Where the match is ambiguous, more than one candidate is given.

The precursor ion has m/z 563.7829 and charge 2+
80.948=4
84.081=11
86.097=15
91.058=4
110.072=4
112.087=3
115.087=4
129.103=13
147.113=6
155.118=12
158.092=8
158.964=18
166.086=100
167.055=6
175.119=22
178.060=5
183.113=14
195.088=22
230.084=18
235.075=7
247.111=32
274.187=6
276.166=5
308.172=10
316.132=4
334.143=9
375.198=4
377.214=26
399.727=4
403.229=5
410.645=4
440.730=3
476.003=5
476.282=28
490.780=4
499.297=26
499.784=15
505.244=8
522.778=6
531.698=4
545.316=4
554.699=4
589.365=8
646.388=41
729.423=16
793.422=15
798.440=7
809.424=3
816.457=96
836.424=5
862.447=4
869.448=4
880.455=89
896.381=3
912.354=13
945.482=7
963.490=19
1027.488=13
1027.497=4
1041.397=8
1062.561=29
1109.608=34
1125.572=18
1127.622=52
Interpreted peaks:
175.119 → y1
276.166 → y2
377.214 → y3
476.282 → y4
589.365 → y5
646.388 → y6
793.422 → y7
880.455 → y8
440.730 → y8 2+
1027.488 → y9
247.111 → b2
334.143 → b3
158.092 → y1-NH3
729.423 → y7-CH4SO
816.457 → y8-CH4SO
862.447 → y8-H2O
963.490 → y9-CH4SO
505.244 → y9-H2O 2+
183.113 → b2-CH4SO
316.132 → b3-H2O
86.097 → imm. L/I
112.087 → imm. R-NH3
Possible sequences:
1. VM[Oxidation]SM[Oxidation]GLVTTR (99%)
Modifications: oxidation on M2 and oxidation on M4
Theoretical neutral mass: 1125.5522 Da
Precursor mass error: -0.9 ppm
Explained intensity: 48%
Bonds covered: 9 of 9
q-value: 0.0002
Observed mass: 1125.551 Da
Order taken from the database: none

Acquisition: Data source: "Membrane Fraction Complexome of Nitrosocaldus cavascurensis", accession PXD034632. The material is from Candidatus Nitrosocaldus cavascurensis. The study investigates the subunit composition of the archaeal ammonia monooxygenase (AMO) complex using blue-native PAGE complexome profiling of membrane protein complexes. This dataset covers the thermophilic ammonia-oxidizing archaeon Nitrosocaldus cavascurensis, grown as a bioreactor batch culture; selected gel bands from one membrane preparation were analysed by mass spectrometry. Protease for the digest: trypsin. Run on Q Exactive HF. The software merged each recognised isotope cluster into one peak at charge 1.